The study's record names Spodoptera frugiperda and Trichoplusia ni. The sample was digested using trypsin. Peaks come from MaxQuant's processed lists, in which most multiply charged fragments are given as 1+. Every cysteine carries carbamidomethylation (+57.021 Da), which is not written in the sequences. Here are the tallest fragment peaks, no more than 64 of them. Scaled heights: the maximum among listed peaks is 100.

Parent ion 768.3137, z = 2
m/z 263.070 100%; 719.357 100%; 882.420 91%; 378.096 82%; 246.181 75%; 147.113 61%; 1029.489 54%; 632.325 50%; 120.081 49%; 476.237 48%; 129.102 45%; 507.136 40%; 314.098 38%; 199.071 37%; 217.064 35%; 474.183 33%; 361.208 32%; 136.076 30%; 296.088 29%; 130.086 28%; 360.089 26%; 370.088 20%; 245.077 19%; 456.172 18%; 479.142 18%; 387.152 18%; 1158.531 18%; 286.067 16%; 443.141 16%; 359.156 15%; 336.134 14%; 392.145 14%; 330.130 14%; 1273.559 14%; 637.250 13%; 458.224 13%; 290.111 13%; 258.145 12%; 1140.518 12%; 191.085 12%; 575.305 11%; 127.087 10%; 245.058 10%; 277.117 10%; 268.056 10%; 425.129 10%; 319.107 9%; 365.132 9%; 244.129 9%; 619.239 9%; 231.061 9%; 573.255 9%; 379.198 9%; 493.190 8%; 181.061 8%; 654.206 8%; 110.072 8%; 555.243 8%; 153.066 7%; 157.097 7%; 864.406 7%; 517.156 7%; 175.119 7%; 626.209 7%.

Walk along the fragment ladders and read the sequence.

The precursor sits at m/z 768.3137 with charge 2+, so the neutral mass is 1534.613 Da.

y ladder, starting at 19.018 for water plus a proton, read from the C-terminus:
y1 147.113: +128.095 = K
y2 246.181: +99.068 = V
y3 361.208: +115.027 = D
y4 476.237: +115.029 = D
y5 575.305: +99.068 = V
y6 632.325: +57.020 = G
y7 719.357: +87.032 = S
y8 882.420: +163.063 = Y
y9 1029.489: +147.069 = F
y10 1158.531: +129.042 = E
y11 1273.559: +115.028 = D
From the final y ion to the full peptide (MH+): 262.06 = a gap (could be D + M(+15.99), or M + M, in either order)

b ladder (N-terminus first), start = proton (1.007):
b2 263.070: +262.063 = a gap (could be D + M(+15.99), or M + M, in either order)
b3 378.096: +115.026 = D
b4 507.136: +129.040 = E
b5 654.206: +147.070 = F

Together the steps give [gap 262.063]DEFYSGVDDVK, with each open stretch written as its mass.

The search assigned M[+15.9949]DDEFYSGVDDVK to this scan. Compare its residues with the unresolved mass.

262.063 = M[+15.9949]D (calculated 262.062)
Its calculated mass is 1534.613 Da, and the precursor gives 1534.613.

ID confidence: confident
Labelled peaks:
  147.113 y1
  246.181 y2
  361.208 y3
  476.237 y4
  575.305 y5
  632.325 y6
  719.357 y7
  882.420 y8
  1029.489 y9
  1158.531 y10
  1273.559 y11
  263.070 b2
  378.096 b3
  507.136 b4
  654.206 b5
  129.102 y1-H2O
  130.086 y1-NH3
  458.224 y4-H2O
  864.406 y8-H2O
  1140.518 y10-H2O
  199.071 b2-CH4SO
  245.058 b2-H2O
  314.098 b3-CH4SO
  360.089 b3-H2O
  443.141 b4-CH4SO
  479.142 a4
  626.209 a5
  157.097 int. GV
  231.061 int. DD
  244.129 int. SGV
  245.077 int. DE
  277.117 int. EF
  330.130 int. VDD
  359.156 int. SGVD
  387.152 int. GVDD
  392.145 int. DEF
  120.081 imm(F)
  136.076 imm(Y)